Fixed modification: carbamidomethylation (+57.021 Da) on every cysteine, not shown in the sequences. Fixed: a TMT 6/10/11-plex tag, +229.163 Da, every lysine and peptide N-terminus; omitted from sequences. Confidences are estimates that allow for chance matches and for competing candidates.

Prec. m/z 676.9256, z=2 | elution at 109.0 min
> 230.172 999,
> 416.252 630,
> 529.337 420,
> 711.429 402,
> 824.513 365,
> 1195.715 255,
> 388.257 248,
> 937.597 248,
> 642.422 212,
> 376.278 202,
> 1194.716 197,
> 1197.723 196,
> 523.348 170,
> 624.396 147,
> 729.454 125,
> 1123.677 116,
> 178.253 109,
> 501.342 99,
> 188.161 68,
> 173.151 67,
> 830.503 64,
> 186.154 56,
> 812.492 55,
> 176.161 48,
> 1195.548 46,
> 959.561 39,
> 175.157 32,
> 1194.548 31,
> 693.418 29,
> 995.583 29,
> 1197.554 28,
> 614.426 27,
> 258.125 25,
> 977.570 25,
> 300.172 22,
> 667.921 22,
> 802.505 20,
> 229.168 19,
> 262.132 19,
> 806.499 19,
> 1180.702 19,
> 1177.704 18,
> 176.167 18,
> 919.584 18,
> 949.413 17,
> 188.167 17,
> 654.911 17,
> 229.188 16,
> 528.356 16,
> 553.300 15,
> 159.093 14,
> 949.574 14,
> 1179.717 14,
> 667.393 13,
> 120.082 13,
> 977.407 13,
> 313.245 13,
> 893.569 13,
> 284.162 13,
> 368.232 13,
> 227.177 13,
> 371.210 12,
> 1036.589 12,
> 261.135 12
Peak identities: y1 +K = 376.278, y2 +F = 523.348, y3 +T = 624.396, y4 +S = 711.429, y5 +I = 824.513, y6 +I = 937.597, b1 +W = 416.252, b2 +I = 529.337, b3 +I = 642.422, b4 +S = 729.454, b5 +T = 830.503, b6 +F = 977.570, y4-H2O = 693.418, y5-H2O = 806.499, y6-H2O = 919.584, b5-H2O = 812.492, b6-H2O = 959.561, a1 = 388.257, a2 = 501.342, a3 = 614.426, a5 = 802.505, a6 = 949.574, parent-H2O(2+) = 667.921, internal II = 227.177, imm(F) = 120.082, imm(W) = 159.093, whole tag = 230.172
Likeliest peptide: WIISTFK (prob. 99%)
Modified residues: only the fixed ones | Chemical formula: C61[13C]8H107N11[15N]2O14 | Explained intensity: 74% | Backbone bonds with an ion: 6 of 6 | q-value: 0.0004 | From protein: DUF4177 domain-containing protein (Dhaf_2089, B8FRY8) | Taxon: Desulfitobacterium hafniense | Precursor neutral mass: 1351.837 Da

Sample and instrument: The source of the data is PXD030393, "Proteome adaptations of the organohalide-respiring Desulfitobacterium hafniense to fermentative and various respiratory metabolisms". The sample under study is from Desulfitobacterium hafniense DCB-2. Conditions of this sample: strain: DCB-2; material: cells; extract: OFF-Gel peptide fraction; fraction: 12. Digestion of the proteins employed trypsin. Which instrument and fragmentation? Orbitrap Fusion Lumos and HCD.